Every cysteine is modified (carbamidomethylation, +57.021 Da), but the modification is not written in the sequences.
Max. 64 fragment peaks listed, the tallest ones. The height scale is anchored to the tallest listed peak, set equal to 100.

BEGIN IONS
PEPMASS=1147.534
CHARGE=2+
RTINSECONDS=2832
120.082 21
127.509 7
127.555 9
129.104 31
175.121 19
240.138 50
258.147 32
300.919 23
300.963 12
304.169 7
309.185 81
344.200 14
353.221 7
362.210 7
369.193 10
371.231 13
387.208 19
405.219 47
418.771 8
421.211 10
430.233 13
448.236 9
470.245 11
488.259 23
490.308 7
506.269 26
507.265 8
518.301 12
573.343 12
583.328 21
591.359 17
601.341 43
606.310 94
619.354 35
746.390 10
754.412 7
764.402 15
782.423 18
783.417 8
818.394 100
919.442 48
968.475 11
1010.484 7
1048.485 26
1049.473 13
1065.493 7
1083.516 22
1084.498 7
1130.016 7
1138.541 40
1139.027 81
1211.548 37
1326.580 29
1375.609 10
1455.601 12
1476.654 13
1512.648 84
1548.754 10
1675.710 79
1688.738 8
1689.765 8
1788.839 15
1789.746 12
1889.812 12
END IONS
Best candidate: EKFTIYGEDYETPDGTCIR (prob. 0.99)
Mods: only the fixed ones
Elemental formula: C100H148N24O36S
Backbone bonds with an ion: 14 of 18
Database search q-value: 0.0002
Protein match: UDP-glucose 4-epimerase (galE, A0AAW9JYU7)
Position in protein: 203-221
Protein's organism: Carnobacterium maltaromaticum
Order taken from the database: E1-K2, P13-D14, G15-T16, C17-I18
Peak annotations: 175.12 -> y1, 448.24 -> y3, 606.31 -> y5, 818.39 -> y7, 919.44 -> y8, 1048.49 -> y9, 1211.55 -> y10, 1326.58 -> y11, 1455.60 -> y12, 1512.65 -> y13, 1675.71 -> y14, 1889.81 -> y16, 258.15 -> b2, 405.22 -> b3, 506.27 -> b4, 619.35 -> b5, 782.42 -> b6, 968.48 -> b8, 1083.52 -> b9, 1375.61 -> b11, 1476.65 -> b12, 1688.74 -> b14, 240.14 -> b2-H2O, 387.21 -> b3-H2O, 488.26 -> b4-H2O, 601.34 -> b5-H2O, 764.40 -> b6-H2O, 1065.49 -> b9-H2O, 591.36 -> a5, 1138.54 -> precursor-H2O^2, 1139.03 -> precursor-NH3^2, 344.20 -> int. FTI-H2O, 362.21 -> int. FTI, 490.31 -> int. KFTI, 120.08 -> Imm-F

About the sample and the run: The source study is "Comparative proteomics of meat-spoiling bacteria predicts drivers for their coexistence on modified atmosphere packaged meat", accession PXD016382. Sample details: material: bacterial cells; medium: meat simulation medium; time: exponential growth phase. Enzymatic digestion was performed using trypsin. Mass spectrometer: Q Exactive HF-X. Fragmentation method: HCD.